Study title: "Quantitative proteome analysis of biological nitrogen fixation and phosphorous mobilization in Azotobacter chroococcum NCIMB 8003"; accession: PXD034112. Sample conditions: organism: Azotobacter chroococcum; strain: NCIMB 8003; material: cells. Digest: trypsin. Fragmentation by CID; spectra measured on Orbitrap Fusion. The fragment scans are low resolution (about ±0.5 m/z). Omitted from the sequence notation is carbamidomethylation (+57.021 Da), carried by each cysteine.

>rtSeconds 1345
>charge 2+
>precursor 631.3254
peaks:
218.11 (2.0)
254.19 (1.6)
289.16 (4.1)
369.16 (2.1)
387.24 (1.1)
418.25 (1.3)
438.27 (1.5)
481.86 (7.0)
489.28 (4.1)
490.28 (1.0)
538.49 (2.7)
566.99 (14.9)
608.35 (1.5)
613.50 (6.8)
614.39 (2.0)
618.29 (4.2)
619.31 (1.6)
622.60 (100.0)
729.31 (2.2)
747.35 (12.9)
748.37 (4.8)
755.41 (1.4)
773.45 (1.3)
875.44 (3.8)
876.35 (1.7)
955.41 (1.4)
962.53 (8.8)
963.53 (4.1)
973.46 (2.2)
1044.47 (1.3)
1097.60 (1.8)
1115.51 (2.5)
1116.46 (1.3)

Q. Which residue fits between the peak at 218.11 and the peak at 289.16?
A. Gap 71.05: alanine (A), residue mass 71.04.

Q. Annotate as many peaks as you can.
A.
218.11 → y2+
289.16 → y3+
418.25 → y4+
489.28 → y5+
618.29 → y6+
747.35 → y7+
875.44 → y8+
962.53 → y9+
481.86 → y9++
538.49 → y10++
566.99 → y11++
773.45 → b7+
973.46 → b9+
1044.47 → b10+
729.31 → y7-H2O+
369.16 → b4-H2O+
955.41 → b9-H2O+
622.60 → precursor-H2O++
490.28 → y5+ iso1
619.31 → y6+ iso1
748.37 → y7+ iso1
876.35 → y8+ iso1
963.53 → y9+ iso1

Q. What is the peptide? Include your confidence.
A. EGISKEEAEAAK [very strong]

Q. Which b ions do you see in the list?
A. b7, b9 and b10.

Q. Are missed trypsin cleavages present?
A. Missed cleavage count: 1; located after K5.

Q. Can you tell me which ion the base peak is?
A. m/z 622.60 is labelled precursor-H2O++, which refers to the whole peptide after loss of water.

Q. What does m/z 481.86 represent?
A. Peak at m/z 481.86, assigned y9++: the last 9 residues (SKEEAEAAK), charge 2+.